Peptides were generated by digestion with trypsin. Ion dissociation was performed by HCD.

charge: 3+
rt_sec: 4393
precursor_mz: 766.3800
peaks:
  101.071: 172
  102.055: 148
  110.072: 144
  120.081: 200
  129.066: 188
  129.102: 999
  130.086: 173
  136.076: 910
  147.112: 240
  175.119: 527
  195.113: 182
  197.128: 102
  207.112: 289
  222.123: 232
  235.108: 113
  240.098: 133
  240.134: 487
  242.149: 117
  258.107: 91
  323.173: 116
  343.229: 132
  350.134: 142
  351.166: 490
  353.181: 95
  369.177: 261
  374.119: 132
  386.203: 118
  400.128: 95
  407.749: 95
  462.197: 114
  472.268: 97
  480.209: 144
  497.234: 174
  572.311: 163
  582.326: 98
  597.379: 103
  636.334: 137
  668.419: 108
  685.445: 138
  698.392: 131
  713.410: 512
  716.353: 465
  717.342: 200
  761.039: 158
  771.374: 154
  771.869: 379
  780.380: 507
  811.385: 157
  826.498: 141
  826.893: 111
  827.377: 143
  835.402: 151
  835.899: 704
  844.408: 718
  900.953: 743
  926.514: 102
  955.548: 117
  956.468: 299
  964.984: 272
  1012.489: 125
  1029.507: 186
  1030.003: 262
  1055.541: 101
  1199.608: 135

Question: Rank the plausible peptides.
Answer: [Gln->pyro-Glu]-QKEQLQQC[Carbamidomethyl]QAEEEAGLLRR [99%]

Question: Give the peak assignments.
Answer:
m/z 101.071: imm(Q)
m/z 102.055: imm(E)
m/z 129.066: internal AG
m/z 175.119: y1
m/z 222.123: b2-H2O
m/z 240.098: internal EQ-H2O
m/z 240.134: b2
m/z 242.149: internal QL
m/z 258.107: internal EQ
m/z 343.229: y6(2+)
m/z 351.166: b3-H2O
m/z 369.177: b3
m/z 386.203: internal KEQ
m/z 407.749: y7(2+)
m/z 472.268: y8(2+)
m/z 480.209: b4-NH3
m/z 497.234: b4
m/z 572.311: y10(2+)
m/z 597.379: y5-NH3
m/z 636.334: y11(2+)
m/z 668.419: y6-NH3
m/z 685.445: y6
m/z 716.353: y12(2+)
m/z 771.374: y13-H2O(2+)
m/z 771.869: y13-NH3(2+)
m/z 780.380: y13(2+)
m/z 835.402: y14-H2O(2+)
m/z 835.899: y14-NH3(2+)
m/z 844.408: y14(2+)
m/z 900.953: y15(2+)
m/z 926.514: y8-NH3
m/z 956.468: y16-NH3(2+)
m/z 964.984: y16(2+)
m/z 1029.507: y17(2+)
m/z 1030.003: y17(2+) iso1
m/z 1055.541: y9-NH3